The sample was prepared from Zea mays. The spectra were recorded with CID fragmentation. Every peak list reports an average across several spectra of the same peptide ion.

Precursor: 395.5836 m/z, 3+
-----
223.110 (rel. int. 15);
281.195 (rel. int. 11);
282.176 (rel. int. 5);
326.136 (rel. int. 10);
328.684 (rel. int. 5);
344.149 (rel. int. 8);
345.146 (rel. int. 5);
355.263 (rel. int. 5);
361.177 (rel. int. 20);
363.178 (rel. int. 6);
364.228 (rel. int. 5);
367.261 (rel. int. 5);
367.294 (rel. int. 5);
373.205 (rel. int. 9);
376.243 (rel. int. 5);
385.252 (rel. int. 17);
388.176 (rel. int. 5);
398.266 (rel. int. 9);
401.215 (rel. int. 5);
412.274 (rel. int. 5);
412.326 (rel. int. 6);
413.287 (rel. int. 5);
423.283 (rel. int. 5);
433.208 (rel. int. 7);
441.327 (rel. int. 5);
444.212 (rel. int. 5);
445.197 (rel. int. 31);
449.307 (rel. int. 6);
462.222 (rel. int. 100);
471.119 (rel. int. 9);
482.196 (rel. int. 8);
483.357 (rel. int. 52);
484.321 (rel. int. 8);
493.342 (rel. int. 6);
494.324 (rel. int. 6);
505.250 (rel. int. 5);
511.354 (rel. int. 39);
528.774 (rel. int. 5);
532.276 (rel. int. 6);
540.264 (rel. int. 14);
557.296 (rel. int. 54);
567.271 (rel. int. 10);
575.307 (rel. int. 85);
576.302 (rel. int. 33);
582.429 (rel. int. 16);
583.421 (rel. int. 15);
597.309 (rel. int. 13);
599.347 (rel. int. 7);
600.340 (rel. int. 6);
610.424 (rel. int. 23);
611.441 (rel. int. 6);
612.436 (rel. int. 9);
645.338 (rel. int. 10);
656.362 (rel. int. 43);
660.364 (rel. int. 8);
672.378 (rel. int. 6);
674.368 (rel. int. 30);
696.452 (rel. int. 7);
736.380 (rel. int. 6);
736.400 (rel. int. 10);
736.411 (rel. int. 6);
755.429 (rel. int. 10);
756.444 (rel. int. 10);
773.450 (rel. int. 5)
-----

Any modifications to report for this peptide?
Negative.

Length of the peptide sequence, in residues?
Length: 11 residues.

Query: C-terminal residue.
The residue is arginine (R).

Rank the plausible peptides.
KVALVVLTGER (near certain)

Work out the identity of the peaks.
223.110: y4-NH3²⁺
281.195: b3-H2O
282.176: b3-NH3
328.684: y6-H2O²⁺
344.149: y3-NH3
361.177: y3
412.274: b4
444.212: y4-H2O
445.197: y4-NH3
462.222: y4
483.357: a5
493.342: b5-H2O
494.324: b5-NH3
511.354: b5
557.296: y5-H2O
575.307: y5
576.302: y5 13C
582.429: a6
610.424: b6
656.362: y6-H2O
674.368: y6
755.429: y7-H2O
773.450: y7

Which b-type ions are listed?
b4, b5 and b6.

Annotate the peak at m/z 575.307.
m/z 575.307 represents y5, namely the last 5 residues (LTGER), charge 1+.

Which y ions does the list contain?
y3, y4, y5, y6 and y7.